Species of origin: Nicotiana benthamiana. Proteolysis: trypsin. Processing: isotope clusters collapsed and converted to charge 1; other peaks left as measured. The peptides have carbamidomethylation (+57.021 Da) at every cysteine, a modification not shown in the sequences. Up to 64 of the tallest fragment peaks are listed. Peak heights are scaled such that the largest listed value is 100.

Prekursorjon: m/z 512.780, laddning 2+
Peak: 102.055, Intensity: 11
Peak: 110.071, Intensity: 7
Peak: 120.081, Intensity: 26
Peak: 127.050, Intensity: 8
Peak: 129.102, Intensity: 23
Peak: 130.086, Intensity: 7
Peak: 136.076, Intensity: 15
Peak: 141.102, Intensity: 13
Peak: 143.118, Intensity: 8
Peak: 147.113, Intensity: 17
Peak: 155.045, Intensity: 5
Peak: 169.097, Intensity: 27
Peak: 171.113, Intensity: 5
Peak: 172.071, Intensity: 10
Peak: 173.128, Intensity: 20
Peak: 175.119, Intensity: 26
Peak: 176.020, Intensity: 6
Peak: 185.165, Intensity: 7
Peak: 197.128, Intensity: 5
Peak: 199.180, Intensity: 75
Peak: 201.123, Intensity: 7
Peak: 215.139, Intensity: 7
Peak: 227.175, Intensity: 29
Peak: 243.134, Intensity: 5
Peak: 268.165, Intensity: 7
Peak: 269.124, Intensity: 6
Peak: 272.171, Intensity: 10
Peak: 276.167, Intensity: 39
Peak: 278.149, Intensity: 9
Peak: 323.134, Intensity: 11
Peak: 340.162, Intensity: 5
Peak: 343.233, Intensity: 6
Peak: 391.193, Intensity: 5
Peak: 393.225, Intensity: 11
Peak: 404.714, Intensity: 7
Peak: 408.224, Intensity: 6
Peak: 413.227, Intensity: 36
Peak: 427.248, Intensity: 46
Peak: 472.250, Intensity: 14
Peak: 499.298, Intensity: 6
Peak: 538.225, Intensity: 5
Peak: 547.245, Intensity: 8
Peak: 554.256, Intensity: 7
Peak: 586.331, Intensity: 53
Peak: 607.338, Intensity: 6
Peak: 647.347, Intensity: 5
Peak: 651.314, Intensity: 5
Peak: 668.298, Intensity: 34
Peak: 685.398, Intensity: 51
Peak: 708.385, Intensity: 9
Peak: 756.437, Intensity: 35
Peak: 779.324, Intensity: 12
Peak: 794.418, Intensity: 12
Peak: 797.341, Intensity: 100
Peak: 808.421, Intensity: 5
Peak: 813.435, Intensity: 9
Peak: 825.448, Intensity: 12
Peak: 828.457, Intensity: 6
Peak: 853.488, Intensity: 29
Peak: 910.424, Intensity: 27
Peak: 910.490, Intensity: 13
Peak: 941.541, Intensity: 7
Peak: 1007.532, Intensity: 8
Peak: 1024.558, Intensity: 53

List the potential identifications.
GNPAVSNLPR (0.99)

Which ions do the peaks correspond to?
- y1, 175.119
- y2, 272.171
- y4, 499.298
- y5, 586.331
- y6, 685.398
- y7, 756.437
- y8, 853.488
- y8²⁺, 427.248
- b2, 172.071
- b3, 269.124
- b4, 340.162
- b2-NH3, 155.045
- b4-NH3, 323.134
- p, 1024.558
- internal-PAV, 268.165